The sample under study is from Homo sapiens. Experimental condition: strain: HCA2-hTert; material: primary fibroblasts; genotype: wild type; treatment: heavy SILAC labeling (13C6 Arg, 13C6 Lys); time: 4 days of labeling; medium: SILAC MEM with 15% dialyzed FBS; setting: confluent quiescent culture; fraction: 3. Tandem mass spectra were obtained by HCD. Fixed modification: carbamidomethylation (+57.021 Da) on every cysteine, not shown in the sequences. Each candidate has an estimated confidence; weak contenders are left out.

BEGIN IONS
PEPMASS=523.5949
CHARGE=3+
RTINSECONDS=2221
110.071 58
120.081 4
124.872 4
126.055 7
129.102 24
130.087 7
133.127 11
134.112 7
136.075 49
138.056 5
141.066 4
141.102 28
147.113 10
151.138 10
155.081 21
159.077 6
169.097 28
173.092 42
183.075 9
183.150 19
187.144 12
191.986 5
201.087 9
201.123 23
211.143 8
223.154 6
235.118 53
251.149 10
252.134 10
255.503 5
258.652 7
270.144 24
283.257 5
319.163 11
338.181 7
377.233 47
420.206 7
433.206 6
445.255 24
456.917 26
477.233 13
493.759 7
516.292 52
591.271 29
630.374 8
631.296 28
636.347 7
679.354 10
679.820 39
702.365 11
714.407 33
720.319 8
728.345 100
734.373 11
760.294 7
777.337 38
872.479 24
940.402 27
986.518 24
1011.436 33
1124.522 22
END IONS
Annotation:
  728.345 y14^2
  110.071 immonium H
  235.118 PH internal
  516.292 PPHLA internal
  136.075 immonium Y
  679.820 y13^2
  777.337 y8
  1011.436 y10
  591.271 y6
  631.296 y12^2
  940.402 y9
  129.102 y1-H2O
  445.255 b4
  1124.522 y11
  183.150 a2
  477.233 y5
  319.163 y3
  251.149 HL internal
  679.354 PPHLAY internal
  147.113 y1
  720.319 y7
  211.143 b2
  420.206 y4
  130.087 y1-NH3
  159.077 GT internal
  223.154 HL-CO internal
  141.066 GT-H2O internal
Best candidate: IPPHLAYGENGTGDK (prob. 99%)
Mods: none
Monoisotopic mass: 1567.7631 Da
Precursor mass error: -0.1 ppm
Intensity explained: 58%
Bonds covered: 13 of 14
Source protein: Peptidyl-prolyl cis-trans isomerase FKBP10 (FKBP10, Q96AY3)
Location: 343-357
Protein's organism: Homo sapiens
Neutral mass: 1567.763 Da